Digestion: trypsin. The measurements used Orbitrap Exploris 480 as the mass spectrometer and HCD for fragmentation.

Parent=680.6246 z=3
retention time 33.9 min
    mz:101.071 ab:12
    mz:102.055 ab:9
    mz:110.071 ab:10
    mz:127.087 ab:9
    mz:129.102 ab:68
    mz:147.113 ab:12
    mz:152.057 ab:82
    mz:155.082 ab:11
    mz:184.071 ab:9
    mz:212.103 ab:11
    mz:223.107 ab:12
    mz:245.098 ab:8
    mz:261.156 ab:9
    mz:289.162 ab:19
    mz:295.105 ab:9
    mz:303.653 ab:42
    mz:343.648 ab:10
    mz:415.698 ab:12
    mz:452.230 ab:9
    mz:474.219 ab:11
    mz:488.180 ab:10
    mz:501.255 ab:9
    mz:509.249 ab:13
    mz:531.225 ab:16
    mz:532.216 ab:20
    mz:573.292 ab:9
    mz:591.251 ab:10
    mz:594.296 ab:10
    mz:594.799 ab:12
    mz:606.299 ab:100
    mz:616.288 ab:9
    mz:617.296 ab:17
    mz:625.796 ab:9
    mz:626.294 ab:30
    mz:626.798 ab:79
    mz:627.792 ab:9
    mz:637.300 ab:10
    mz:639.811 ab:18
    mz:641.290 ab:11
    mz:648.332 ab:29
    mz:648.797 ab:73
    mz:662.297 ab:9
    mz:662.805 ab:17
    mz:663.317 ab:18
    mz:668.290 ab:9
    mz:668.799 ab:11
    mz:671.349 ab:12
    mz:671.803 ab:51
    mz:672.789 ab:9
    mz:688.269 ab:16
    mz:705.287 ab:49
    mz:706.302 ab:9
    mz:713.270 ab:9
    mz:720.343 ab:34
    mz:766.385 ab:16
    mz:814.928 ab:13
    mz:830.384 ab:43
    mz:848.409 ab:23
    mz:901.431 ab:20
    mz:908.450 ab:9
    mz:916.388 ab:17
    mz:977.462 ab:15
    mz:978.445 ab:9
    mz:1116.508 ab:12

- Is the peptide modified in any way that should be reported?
  Yes, this peptide carries oxidation on M3 and oxidation on M9.

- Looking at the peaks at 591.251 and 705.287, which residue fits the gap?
  The step is 114.036; asparagine (N) has residue mass 114.043 and matches it.

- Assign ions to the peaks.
  y3 (289.162) | y4 (452.230) | y5 (509.249) | y6 (606.299) | y6++ (303.653) | y7 (720.343) | y8 (848.409) | y9 (977.462) | y12++ (668.290) | b5 (591.251) | b6 (705.287) | b8 (916.388) | b9++ (532.216) | b6-CH4SO (641.290) | b6-NH3 (688.269) | PNM[Oxidation]E internal (488.180) | immonium Q (101.071) | immonium E (102.055)

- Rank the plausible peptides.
  KEM[Oxidation]DANPNM[Oxidation]EQNPGYGGR - confident, 99%